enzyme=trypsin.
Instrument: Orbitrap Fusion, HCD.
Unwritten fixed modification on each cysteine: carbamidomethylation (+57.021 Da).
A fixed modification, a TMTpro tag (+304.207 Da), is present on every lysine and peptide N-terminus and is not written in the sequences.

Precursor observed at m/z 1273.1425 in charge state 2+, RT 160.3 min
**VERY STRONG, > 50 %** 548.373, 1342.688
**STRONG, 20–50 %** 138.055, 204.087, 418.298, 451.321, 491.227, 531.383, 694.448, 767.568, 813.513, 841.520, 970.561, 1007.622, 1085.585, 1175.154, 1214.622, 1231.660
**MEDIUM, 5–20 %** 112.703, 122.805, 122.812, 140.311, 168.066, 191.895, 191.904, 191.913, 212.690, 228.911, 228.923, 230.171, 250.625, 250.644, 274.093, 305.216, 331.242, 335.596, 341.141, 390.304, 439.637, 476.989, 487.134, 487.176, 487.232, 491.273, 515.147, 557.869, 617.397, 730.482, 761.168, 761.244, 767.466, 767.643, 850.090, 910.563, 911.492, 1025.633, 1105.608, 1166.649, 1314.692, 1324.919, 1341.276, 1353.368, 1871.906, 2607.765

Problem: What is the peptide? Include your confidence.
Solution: LIYFEDEQPPT(+79.97)LS(+79.97)PK, 90%

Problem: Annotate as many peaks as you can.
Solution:
305.22,whole tag
390.30,a1
418.30,b1
451.32,y1
531.38,b2
548.37,y2
617.40,y3-98
694.45,b3
730.48,y4-98
841.52,b4
911.49,y5-98
970.56,b5
1085.59,b6
1105.61,y7-98
1214.62,b7
1314.69,a8
1342.69,b8

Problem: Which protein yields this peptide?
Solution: Isoform 2 of Calcium-activated potassium channel subunit alpha-1 (Kcnma1, Q08460-2), residues 660 to 674 (other genes whose proteins hold it: 5).

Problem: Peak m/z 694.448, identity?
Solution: For m/z 694.448, the assignment is b3: the first 3 residues (LIY), charge 1+.

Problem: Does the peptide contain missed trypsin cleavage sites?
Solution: It has none.

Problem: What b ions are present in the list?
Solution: b1, b2, b3, b4, b5, b6, b7 and b8.